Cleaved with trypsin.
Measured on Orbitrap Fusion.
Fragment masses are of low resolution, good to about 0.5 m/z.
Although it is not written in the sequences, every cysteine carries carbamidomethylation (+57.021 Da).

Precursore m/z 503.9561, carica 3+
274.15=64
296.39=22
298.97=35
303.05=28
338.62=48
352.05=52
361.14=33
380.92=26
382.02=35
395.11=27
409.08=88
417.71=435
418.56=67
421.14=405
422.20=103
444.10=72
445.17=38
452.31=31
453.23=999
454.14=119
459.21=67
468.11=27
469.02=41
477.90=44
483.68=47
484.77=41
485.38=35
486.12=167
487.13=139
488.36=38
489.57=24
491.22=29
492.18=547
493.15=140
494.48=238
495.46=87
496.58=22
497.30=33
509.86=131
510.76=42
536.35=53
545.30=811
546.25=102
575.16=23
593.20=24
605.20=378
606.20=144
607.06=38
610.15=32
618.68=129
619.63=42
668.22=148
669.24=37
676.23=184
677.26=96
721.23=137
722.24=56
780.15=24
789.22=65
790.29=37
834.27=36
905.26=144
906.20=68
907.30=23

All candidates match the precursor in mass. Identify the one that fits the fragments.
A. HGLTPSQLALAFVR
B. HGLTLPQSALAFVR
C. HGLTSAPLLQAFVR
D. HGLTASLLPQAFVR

A = HGLTPSQLALAFVR. The b and y ions that match come to 22 for A, 19 for B, 9 for C and 8 for D.

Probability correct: 0.99
Annotation: 274.15 [y2] | 421.14 [y3] | 492.18 [y4] | 605.20 [y5] | 676.23 [y6] | 395.11 [y7²⁺] | 459.21 [y8²⁺] | 409.08 [b4] | 593.20 [b6] | 721.23 [b7] | 361.14 [b7²⁺] | 834.27 [b8] | 417.71 [b8²⁺] | 905.26 [b9] | 453.23 [b9²⁺] | 509.86 [b10²⁺] | 545.30 [b11²⁺] | 618.68 [b12²⁺] | 668.22 [b13²⁺] | 575.16 [b6-H2O] | 422.20 [y3+i] | 493.15 [y4+i] | 606.20 [y5+i] | 677.26 [y6+i] | 722.24 [b7+i] | 906.20 [b9+i]